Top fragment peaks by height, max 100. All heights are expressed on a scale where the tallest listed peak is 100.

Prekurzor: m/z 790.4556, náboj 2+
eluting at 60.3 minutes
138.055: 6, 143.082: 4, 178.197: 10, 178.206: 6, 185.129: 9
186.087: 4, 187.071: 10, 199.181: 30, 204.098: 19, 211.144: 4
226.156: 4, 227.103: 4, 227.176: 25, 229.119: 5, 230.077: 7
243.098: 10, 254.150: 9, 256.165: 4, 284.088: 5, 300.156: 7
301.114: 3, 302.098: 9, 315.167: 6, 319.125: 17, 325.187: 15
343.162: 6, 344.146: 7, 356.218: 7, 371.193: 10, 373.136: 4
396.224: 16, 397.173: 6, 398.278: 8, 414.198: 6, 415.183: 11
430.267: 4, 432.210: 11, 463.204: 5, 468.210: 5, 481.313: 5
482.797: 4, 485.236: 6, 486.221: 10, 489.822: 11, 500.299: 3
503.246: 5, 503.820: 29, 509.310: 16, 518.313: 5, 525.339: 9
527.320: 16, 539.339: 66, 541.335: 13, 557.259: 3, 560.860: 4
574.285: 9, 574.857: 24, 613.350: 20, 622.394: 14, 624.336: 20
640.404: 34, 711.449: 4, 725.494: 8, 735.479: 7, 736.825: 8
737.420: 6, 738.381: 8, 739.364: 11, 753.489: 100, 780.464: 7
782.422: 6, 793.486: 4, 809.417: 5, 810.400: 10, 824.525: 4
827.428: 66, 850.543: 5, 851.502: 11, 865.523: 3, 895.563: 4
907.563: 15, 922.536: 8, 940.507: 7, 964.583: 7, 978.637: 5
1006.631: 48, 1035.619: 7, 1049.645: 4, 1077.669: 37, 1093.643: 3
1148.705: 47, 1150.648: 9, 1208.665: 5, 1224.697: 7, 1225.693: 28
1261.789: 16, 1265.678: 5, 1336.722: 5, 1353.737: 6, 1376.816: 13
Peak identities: 204.098 y2, 319.125 y3, 432.210 y4, 503.246 y5, 574.285 y6, 827.428 y9, 940.507 y10, 1224.697 y13, 1353.737 y14, 227.176 b2, 356.218 b3, 541.335 b5, 640.404 b6, 753.489 b7, 850.543 b8, 907.563 b9, 1006.631 b10, 503.820 b10^2+, 1077.669 b11, 539.339 b11^2+, 1148.705 b12, 574.857 b12^2+, 1261.789 b13, 1376.816 b14, 186.087 y2-18, 187.071 y2-17, 301.114 y3-18, 302.098 y3-17, 414.198 y4-18, 415.183 y4-17, 485.236 y5-18, 486.221 y5-17, 557.259 y6-17, 809.417 y9-18, 810.400 y9-17, 1150.648 y12-17, 1336.722 y14-17, 622.394 b6-18, 735.479 b7-18, 737.420 b15-17^2+, 199.181 a2, 725.494 a7, 978.637 a10, 143.082 int AA, 185.129 int AL, 211.144 int LP, 229.119 int LD, 230.077 int DN, 254.150 int PGV, 256.165 int AAL, 300.156 int LEG, 315.167 int EGK, 325.187 int PGVA, 343.162 int LDN, 371.193 int AALD, 396.224 int PGVAA, 398.278 int GKVL, 509.310 int PGVAAL
Call: LLEGKVLPGVAALDNA 0.99
Formula: C71H122N18O22
Matched intensity: 75%
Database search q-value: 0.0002
Source protein: Phosphoglycerate kinase (LOC112281452, A9TC11)
Residues: 460-475
Neutral mass: 1578.897 Da
Order not fixed by the main ion series: G4-K5, N15-A16

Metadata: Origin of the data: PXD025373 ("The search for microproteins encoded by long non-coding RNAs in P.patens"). The sample analysed here came from Physcomitrium patens. Endogenous peptide extraction as described previously; LC-MS/MS on a Q Exactive HF. Conditions of this sample: material: gametophore; extract: endogenous peptides. The samples were not digested with a protease. Spectra were recorded on Q Exactive HF using HCD fragmentation.